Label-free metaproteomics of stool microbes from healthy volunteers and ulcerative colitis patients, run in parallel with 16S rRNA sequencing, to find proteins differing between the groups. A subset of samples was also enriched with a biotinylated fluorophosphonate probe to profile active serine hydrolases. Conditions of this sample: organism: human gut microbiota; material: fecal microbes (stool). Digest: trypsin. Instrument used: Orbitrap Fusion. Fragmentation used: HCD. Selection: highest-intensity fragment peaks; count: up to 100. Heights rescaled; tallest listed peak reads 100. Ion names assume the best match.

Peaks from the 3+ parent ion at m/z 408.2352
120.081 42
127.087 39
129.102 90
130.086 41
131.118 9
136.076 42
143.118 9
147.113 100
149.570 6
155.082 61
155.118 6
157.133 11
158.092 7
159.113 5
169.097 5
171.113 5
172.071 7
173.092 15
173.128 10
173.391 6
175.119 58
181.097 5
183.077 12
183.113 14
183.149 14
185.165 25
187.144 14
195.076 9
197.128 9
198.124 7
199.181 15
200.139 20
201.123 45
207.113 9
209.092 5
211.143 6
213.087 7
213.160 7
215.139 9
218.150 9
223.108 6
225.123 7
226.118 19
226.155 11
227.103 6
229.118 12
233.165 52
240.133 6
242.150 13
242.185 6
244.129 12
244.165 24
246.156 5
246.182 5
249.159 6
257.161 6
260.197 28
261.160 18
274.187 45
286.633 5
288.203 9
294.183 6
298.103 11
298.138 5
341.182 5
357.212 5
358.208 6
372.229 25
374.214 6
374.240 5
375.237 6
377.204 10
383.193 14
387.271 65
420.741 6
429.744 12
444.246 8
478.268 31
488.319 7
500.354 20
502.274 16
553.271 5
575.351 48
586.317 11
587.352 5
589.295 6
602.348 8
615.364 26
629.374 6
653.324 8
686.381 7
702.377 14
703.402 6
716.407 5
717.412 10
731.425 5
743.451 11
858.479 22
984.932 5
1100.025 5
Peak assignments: 175.119 is y1, 246.156 is y2, 374.214 is y3, 502.274 is y4, 615.364 is y5, 743.451 is y6, 372.229 is y6²⁺, 858.479 is y7, 429.744 is y7²⁺, 478.268 is y8²⁺, 155.082 is b2, 158.092 is y1-NH3, 420.741 is y7-H2O²⁺, 127.087 is a2, 341.182 is internal PDK, 357.212 is internal DKL
Potential peptides: {"GPLPDKLQQAR": "99%"}
Molecular formula: C53H91N17O16; Explained intensity: 21%; Bonds covered: 9 of 10; Peptide ends: one end was not made by the enzyme